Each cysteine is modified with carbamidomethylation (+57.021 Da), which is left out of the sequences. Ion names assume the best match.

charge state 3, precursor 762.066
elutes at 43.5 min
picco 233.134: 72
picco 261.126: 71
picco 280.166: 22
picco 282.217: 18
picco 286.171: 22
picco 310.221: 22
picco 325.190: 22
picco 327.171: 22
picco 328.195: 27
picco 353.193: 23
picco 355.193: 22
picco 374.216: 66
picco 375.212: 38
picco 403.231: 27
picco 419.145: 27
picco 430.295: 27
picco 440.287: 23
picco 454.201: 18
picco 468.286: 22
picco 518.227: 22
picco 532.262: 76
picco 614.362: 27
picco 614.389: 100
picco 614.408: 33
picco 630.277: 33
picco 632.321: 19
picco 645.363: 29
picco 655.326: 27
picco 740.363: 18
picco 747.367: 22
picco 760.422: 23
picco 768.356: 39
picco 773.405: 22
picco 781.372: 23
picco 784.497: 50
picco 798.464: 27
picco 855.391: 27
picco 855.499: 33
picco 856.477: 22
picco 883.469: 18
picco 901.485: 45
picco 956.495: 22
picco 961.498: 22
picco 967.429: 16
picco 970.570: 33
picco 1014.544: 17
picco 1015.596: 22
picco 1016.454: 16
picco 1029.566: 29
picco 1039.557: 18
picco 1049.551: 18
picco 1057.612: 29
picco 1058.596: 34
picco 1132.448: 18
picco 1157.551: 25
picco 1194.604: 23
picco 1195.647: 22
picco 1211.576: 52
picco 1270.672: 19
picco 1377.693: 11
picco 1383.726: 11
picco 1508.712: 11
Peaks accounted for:
403.23  y3
532.26  y4
645.36  y5
773.41  y6
901.49  y7
1014.54  y8
286.17  b3
1157.55  b11
1383.73  b13
883.47  y7-H2O
Call: ALTPLQEEM[Oxidation]AGLLQQIEVER
Estimated confidence: good
Modifications: oxidation on M9
Formula: C98H166N26O34S
Calculated monoisotopic mass: 2283.1780 Da
Intensity explained: 16%
Backbone bonds with an ion: 8 of 19
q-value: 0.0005
Protein match: Large ribosomal subunit protein mL46 (Mrpl46, Q9EQI8)
Protein positions: 60-79
Neutral mass: 2283.176 Da
Order not fixed by the main ion series: A1-T3, P4-G11, V18-R20

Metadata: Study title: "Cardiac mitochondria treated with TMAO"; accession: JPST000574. Material from Mus musculus was analysed. The digest was prepared with trypsin. Data were collected on TripleTOF 5600.